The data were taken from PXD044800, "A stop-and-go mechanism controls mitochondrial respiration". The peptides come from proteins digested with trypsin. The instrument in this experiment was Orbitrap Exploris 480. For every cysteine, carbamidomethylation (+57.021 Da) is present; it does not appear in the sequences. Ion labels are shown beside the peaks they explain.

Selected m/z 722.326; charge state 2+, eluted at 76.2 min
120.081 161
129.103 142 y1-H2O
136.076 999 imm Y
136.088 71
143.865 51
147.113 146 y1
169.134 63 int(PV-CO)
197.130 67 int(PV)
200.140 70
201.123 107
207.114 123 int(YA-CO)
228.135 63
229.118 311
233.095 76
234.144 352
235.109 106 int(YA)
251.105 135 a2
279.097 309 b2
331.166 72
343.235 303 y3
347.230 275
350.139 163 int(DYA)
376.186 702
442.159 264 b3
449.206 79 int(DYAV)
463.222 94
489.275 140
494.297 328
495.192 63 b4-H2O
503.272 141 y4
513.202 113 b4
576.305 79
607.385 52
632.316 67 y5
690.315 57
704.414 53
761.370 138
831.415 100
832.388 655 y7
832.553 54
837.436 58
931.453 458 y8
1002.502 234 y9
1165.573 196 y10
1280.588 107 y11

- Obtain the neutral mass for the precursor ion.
  It comes to 1442.637 Da, via (m/z − 1.00728) × 2.

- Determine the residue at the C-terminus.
  Residue: lysine (K).

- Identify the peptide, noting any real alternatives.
  * YDYAVAEQ[Deamidated]CPVK (0.99)

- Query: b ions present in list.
  b2, b3 and b4.

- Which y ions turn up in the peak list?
  y1, y3, y4, y5, y7, y8, y9, y10 and y11.

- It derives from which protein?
  Cytochrome b-c1 complex subunit 2, mitochondrial (QCR2, P07257), residues 129 to 140.

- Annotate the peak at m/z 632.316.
  m/z 632.316: y5, the last 5 residues (QCPVK), charge 1+.